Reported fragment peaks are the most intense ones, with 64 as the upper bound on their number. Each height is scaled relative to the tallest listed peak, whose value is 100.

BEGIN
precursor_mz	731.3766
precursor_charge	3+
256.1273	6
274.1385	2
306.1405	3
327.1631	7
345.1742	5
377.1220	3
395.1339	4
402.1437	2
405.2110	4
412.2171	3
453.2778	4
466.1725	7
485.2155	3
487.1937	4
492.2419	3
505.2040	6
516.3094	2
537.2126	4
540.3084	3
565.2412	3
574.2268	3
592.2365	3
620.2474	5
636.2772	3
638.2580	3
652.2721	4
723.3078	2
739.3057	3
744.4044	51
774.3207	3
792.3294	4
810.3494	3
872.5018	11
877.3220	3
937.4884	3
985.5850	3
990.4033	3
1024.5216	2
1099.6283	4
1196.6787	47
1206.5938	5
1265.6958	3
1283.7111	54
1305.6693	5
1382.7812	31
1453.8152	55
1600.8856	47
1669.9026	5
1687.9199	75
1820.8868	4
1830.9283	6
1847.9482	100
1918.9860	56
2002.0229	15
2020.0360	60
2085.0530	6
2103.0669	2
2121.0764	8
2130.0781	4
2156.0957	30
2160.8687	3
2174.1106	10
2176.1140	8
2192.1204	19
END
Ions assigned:
y4 516.3094
y6 744.4044
y7 872.5018
y8 985.5850
y9 1099.6283
y10 1196.6787
y11 1283.7111
y12 1382.7812
y13 1453.8152
y14 1600.8856
y15 1687.9199
y16 1847.9482
y17 1918.9860
y18 2020.0360
y19 2121.0764
b3 274.1385
b4 345.1742
b5 505.2040
b6 592.2365
b7 739.3057
b8 810.3494
y11-18 1265.6958
y15-18 1669.9026
y16-17 1830.9283
y18-18 2002.0229
y19-18 2103.0669
b3-18 256.1273
b4-18 327.1631
b5-18 487.1937
b6-18 574.2268
b8-18 792.3294
precursor 2192.1204
internal-SFAV 405.2110
internal-SPNL 412.2171
internal-PNLK 453.2778
internal-AC[+57.0215]SF 466.1725
internal-PMQQ 485.2155
Ranking:
1. ATTAC[+57.0215]SFAVSPNLKPMQQIK | very strong
PTMs: carbamidomethylation on C5
Calculated monoisotopic mass: 2191.1129 Da
Mass error: -2.3 ppm
Cleavages seen: 15 of 19
Neutral mass: 2191.108 Da

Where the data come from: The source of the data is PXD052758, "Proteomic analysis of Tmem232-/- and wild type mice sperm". The biological material was derived from Mus musculus. Recorded for this sample: material: sperm from caudal epididymis; time: 8 weeks old; multiplexed genotypes: Tmem232 knockout and wild type. Protein digestion was performed with trypsin. The experiment used timsTOF Pro as its mass spectrometer. Note that fragments of known charge are reported as if singly charged.